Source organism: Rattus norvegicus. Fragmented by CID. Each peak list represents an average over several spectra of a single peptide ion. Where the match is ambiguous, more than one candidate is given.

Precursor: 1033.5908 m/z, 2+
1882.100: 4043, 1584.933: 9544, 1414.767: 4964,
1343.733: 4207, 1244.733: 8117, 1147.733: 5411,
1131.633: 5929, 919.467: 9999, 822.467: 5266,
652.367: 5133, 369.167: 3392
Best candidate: SPPSIGIAVILVGTSDEVAIK
Estimated probability: 0.90
Mods: none
Calculated monoisotopic mass: 2065.1671 Da
Share of listed intensity explained: 100%
From protein: Glutamate receptor ionotropic, NMDA 2B (Grin2b, Q00960)
Protein's organism: Rattus norvegicus
Explained peaks:
m/z 919.467: y9
m/z 1131.633: y11
m/z 1244.733: y12
m/z 1343.733: y13
m/z 1414.767: y14
m/z 1584.933: y16
m/z 1882.100: y19
m/z 369.167: b4
m/z 652.367: b7
m/z 822.467: b9
m/z 1147.733: b12